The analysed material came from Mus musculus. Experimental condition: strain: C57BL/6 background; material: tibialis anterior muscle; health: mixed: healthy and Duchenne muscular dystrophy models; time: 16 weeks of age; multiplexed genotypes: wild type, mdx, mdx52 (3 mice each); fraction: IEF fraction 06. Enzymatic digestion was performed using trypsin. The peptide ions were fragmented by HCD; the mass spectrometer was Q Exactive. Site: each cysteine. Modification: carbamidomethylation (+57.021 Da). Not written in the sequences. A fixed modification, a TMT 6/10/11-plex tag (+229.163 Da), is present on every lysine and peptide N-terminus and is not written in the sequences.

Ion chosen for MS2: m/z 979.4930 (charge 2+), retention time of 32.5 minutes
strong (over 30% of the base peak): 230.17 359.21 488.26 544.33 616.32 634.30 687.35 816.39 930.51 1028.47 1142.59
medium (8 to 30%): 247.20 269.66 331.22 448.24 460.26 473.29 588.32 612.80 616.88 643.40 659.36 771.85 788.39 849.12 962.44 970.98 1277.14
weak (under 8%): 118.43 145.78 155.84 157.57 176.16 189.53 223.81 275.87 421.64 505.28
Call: EEQAEPDGTEVAD(-h2o)K
Confidence: probable
Mods: dehydration on D13; Molecular formula: C77[13C]8H134N18[15N]2O32; Theoretical neutral mass: 1956.9682 Da; Precursor mass error: +1.7 ppm; Matched intensity: 79%; Cleavages seen: 9 of 13
Fragment annotation: tag ion = 230.17 | a1 = 331.22 | b1 = 359.21 | a2 = 460.26 | y2 = 473.29 | b2 = 488.26 | y3 = 544.33 | a3 = 588.32 | b3 = 616.32 | y4 = 643.40 | a4 = 659.36 | b4 = 687.35 | a5 = 788.39 | b5 = 816.39 | y7 = 930.51 | parent-NH3²⁺ = 970.98 | b7 = 1028.47 | y9 = 1142.59